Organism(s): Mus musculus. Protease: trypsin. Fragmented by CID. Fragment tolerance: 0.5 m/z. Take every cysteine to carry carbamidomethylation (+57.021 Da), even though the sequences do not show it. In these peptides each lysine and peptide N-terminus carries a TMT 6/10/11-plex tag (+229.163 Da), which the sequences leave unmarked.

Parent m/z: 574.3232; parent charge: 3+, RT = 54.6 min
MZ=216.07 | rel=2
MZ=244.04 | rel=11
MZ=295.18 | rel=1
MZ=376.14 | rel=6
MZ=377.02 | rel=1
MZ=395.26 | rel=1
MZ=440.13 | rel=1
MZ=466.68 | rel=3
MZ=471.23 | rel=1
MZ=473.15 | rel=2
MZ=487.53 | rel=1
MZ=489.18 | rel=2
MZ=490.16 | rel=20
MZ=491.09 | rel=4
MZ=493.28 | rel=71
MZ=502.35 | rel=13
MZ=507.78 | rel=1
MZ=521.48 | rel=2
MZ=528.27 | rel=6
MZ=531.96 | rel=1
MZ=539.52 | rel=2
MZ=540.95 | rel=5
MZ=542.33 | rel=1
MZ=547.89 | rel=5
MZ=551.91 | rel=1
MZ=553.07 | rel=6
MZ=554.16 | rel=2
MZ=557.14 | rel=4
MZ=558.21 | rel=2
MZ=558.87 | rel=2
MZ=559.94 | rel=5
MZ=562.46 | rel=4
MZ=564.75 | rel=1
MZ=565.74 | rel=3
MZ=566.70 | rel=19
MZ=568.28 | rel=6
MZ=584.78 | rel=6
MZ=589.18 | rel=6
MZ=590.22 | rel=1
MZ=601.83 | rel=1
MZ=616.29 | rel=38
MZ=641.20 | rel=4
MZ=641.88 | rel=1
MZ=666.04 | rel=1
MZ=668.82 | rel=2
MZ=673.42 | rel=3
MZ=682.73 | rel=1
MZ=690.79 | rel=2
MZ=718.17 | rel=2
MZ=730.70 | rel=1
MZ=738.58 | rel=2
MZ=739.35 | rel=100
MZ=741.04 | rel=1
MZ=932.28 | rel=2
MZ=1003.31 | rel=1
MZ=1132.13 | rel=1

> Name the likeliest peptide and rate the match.
EMETLVEAVNK (confidence 0.90)

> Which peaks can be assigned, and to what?
376.14 is y1; 377.02 is y1+i; 466.68 is b6(2+); 490.16 is y2 or b2; 566.70 is b8(2+); 568.28 is precursor-H2O(3+); 589.18 is y3; 590.22 is y3+i; 616.29 is y9(2+) or b9(2+); 932.28 is b6

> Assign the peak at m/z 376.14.
The peak at m/z 376.14 comes from y1, that is, the last residue (K), charge 1+.

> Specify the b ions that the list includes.
b6 and b8.

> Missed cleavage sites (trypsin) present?
Missed cleavages: none.

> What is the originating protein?
Transcriptional repressor NF-X1 (Nfx1, B1AY10), residues 997 to 1007.